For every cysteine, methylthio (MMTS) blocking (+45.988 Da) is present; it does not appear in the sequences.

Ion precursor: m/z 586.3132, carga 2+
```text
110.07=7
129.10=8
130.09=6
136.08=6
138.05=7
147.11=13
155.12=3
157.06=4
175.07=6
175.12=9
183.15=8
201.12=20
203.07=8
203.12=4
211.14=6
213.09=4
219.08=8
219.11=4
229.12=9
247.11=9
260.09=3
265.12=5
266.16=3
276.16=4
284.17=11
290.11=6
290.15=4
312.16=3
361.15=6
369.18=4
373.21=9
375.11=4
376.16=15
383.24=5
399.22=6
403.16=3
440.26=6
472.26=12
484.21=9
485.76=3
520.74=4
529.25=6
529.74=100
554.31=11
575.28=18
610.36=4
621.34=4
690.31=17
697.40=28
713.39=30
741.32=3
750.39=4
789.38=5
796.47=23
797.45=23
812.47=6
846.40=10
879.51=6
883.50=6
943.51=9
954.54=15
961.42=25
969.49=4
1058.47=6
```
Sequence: DLM(ox)VSQVVHK (99%)
PTMs: oxidation on M3
Monoisotopic mass: 1170.6067 Da
Bond coverage: 8 of 9
Interpreted peaks: 110.07 = immonium H, 129.10 = y1-H2O, 130.09 = y1-NH3, 147.11 = y1, 201.12 = a2, 229.12 = b2, 266.16 = y2-H2O, 284.17 = y2, 312.16 = b3-CH4SO, 376.16 = b3, 383.24 = y3, 440.26 = y8-CH4SO^2, 472.26 = y8^2, 554.31 = precursor-CH4SO^2, 610.36 = y5, 690.31 = b6, 697.40 = y6, 789.38 = b7, 796.47 = y7, 879.51 = y8-CH4SO, 943.51 = y8

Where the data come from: Organism: Rattus norvegicus. Conditions of this sample: strain: BXH6 recombinant inbred; material: liver; genotype: Tuft1 nonsense mutant. For digestion, trypsin was used. Setup: Orbitrap Exploris 480, HCD.